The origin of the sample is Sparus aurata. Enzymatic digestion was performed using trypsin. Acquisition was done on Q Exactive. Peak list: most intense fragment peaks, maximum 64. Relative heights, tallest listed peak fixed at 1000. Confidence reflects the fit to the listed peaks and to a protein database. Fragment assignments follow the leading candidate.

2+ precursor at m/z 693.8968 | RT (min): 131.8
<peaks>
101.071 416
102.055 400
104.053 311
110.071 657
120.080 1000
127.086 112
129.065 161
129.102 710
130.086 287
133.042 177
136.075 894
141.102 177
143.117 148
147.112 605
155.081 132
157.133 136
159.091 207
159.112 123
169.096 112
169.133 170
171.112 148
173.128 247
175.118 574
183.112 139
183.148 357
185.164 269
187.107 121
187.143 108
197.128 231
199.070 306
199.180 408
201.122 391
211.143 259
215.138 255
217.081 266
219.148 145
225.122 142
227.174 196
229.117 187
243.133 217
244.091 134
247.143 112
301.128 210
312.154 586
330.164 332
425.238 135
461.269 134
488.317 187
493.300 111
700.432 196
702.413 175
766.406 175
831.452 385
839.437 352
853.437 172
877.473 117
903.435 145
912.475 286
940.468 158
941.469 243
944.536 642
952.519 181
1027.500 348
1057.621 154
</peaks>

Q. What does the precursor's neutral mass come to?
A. From (m/z − 1.00728) × 2 we get 1385.779 Da.

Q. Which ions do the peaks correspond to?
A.
y(1) 147.112
y(4) 461.269
y(6) 702.413
y(7) 831.452
y(8) 944.536
y(9) 1057.621
b(2) 217.081
b(3) 330.164
y(1)-H2O 129.102
y(1)-NH3 130.086
b(2)-H2O 199.070
b(3)-H2O 312.154
b(4)-H2O 425.238
a(1) 102.055
imm(Q) 101.071

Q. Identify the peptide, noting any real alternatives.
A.
1. ESLIIELQNSIK, 99%

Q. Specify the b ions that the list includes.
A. b2 and b3.

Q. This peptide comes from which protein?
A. Envoplakin-like (LOC115575925, A0A671TZM8), residues 1329 to 1340.

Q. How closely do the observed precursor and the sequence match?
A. Calc. m/z 693.8956, error +1.8 ppm.

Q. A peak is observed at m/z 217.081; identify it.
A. The signal at m/z 217.081 is annotated b(2): the first 2 residues (ES), charge 1+.